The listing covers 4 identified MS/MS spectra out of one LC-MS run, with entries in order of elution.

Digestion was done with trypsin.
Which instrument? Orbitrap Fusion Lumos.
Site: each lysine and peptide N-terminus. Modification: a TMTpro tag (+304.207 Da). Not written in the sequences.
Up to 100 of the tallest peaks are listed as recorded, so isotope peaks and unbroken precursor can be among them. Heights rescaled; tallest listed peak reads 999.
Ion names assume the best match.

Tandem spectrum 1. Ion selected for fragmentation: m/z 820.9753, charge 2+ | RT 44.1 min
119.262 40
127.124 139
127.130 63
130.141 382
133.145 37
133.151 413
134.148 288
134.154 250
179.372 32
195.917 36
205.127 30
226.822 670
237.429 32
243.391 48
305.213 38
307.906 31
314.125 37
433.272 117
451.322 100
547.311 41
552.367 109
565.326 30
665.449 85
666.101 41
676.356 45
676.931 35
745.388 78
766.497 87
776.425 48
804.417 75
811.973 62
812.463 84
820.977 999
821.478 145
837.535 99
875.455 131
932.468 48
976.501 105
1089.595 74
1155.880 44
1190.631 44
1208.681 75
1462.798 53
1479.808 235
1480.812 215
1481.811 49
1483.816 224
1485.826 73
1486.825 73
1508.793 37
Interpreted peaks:
451.32: y(1)
552.37: y(2)
665.45: y(3)
766.50: y(4)
837.54: y(5)
1208.68: y(8)
433.27: b(1)
547.31: b(2)
676.36: b(3)
804.42: b(4)
875.46: b(5)
976.50: b(6)
1089.60: b(7)
1190.63: b(8)
776.43: a(4)
811.97: p-H2O²⁺
812.46: p-NH3²⁺
820.98: p²⁺
305.21: tag ion
127.12: reporter ion
127.13: reporter ion
130.14: reporter ion
133.15: reporter ion
133.15: reporter ion
134.15: reporter ion
134.15: reporter ion
821.48: p²⁺ iso1
Peptide call: QNEQATLTK
Match probability: 99%
Alternative assignments: -

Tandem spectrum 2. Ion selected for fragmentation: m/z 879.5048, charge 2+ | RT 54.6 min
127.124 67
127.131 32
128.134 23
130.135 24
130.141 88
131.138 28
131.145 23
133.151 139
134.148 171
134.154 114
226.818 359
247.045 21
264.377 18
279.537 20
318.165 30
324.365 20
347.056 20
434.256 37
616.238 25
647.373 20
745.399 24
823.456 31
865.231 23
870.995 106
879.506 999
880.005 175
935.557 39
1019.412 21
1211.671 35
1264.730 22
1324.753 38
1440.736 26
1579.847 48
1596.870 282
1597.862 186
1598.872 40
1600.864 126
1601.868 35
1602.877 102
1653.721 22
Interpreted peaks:
935.56: y(5)
1211.67: y(7)
1324.75: y(8)
434.26: b(1)
823.46: b(4)
871.00: p-NH3²⁺
879.51: p²⁺
127.12: reporter ion
127.13: reporter ion
128.13: reporter ion
130.14: reporter ion
130.14: reporter ion
131.14: reporter ion
131.15: reporter ion
133.15: reporter ion
134.15: reporter ion
134.15: reporter ion
880.01: p²⁺ iso1
Peptide call: ELFEEQAKR
Match probability: 90%
Alternative assignments: -

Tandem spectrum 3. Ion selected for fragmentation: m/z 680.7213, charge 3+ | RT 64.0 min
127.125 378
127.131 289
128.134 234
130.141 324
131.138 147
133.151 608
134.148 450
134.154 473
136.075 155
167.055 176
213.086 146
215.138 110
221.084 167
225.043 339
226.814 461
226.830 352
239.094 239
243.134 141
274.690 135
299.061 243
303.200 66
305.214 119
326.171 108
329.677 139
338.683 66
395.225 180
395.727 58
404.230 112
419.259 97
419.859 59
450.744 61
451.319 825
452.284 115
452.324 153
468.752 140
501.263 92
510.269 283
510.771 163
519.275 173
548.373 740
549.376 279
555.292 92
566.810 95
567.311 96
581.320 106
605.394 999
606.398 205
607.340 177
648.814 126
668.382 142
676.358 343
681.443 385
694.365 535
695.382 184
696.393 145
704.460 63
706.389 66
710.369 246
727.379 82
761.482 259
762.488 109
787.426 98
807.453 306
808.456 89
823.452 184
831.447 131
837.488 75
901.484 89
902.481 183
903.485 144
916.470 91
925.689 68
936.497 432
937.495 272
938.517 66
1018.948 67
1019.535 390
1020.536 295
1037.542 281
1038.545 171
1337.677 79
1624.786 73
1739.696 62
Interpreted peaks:
451.32: y(1)
548.37: y(2)
274.69: y(2)²⁺
605.39: y(3)
303.20: y(3)²⁺
704.46: y(4)
761.48: y(5)
419.26: b(1)
607.34: b(3)
694.37: b(4)
807.45: b(5)
936.50: b(6)
1037.54: b(7)
676.36: b(4)-H2O
1019.54: b(7)-H2O
215.14: int TI
243.13: int LE
305.21: tag ion
127.13: reporter ion
127.13: reporter ion
128.13: reporter ion
130.14: reporter ion
131.14: reporter ion
133.15: reporter ion
134.15: reporter ion
134.15: reporter ion
452.32: y(1) iso1
549.38: y(2) iso1
606.40: y(3) iso1
762.49: y(5) iso1
808.46: b(5) iso1
937.50: b(6) iso1
1020.54: b(7)-H2O iso1
1038.55: b(7) iso1
Peptide call: NTSSLETIEGVGPK
Match probability: 99%
Alternative assignments: -

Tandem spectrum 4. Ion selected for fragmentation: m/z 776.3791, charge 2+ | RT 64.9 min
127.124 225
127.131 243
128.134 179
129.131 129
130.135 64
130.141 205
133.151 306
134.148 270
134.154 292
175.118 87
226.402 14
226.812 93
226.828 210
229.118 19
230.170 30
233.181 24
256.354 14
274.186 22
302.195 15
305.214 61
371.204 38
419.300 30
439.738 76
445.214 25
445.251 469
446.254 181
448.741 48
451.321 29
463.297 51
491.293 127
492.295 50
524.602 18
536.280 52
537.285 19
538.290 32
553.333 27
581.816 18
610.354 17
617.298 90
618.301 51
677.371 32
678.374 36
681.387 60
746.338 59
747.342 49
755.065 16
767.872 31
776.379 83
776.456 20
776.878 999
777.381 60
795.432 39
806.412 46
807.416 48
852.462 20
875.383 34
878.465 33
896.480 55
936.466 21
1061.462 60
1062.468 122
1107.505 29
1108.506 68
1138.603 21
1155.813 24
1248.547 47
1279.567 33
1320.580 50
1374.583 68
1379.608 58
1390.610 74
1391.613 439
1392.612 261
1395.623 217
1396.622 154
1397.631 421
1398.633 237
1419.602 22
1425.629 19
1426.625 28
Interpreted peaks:
175.12: y(1)
274.19: y(2)
445.25: y(4)
617.30: y(6)
746.34: y(7)
875.38: y(8)
1061.46: y(9)
491.29: b(1)
677.37: b(2)
806.41: b(3)
1107.51: b(6)
371.20: y(3)-NH3
463.30: a(1)
776.38: p²⁺
305.21: tag ion
127.12: reporter ion
127.13: reporter ion
128.13: reporter ion
129.13: reporter ion
130.14: reporter ion
130.14: reporter ion
133.15: reporter ion
134.15: reporter ion
134.15: reporter ion
446.25: y(4) iso1
492.30: b(1) iso1
618.30: y(6) iso1
747.34: y(7) iso1
807.42: b(3) iso1
Peptide call: WWEEGDGNVR
Match probability: 99%
Alternative assignments: -